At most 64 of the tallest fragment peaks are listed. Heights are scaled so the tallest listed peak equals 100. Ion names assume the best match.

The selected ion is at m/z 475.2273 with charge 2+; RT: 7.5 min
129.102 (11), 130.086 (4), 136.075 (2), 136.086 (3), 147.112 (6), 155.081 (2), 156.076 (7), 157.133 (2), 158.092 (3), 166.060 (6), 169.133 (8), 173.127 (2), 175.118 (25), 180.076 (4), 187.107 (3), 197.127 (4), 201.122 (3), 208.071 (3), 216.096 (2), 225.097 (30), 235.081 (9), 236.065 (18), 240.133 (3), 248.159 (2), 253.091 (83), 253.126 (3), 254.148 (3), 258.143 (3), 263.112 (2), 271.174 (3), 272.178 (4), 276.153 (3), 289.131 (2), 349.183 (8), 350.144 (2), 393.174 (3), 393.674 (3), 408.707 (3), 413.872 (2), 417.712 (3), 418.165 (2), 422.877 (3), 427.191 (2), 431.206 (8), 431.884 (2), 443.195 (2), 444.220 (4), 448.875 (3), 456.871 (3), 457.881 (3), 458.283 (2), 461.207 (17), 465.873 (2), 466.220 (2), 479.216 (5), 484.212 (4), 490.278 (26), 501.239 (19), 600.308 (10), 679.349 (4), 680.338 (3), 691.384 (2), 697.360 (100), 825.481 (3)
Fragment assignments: 175.12 y1 +R; 444.22 y4 +PGD; 501.24 y5 +G; 600.31 y6 +V; 697.36 y7 +P; 349.18 y7++; 417.71 y8++ +H; 253.09 b2 +DH; 350.14 b3 +P; 158.09 y1-NH3; 427.19 y4-NH3; 484.21 y5-NH3; 679.35 y7-H2O; 680.34 y7-NH3; 408.71 y8-H2O++; 235.08 b2-H2O; 431.21 b4-H2O; 225.10 a2; 466.22 p-H2O++; 155.08 int(GP); 169.13 int(PV-CO); 197.13 int(PV); 254.15 int(PVG)
Potential peptides:
- DHPVGPGDR: secure, 99%
Precursor mass error: -1.4 ppm
Intensity explained: 65%
Bonds covered: 6 of 8
Precursor neutral mass: 948.440 Da
Order not shown by the fragments: P6-D8

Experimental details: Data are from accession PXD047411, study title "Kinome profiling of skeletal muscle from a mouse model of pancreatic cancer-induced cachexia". This one is from Mus musculus. Enzyme: trypsin. Instrument = Q Exactive HF; fragmentation = HCD.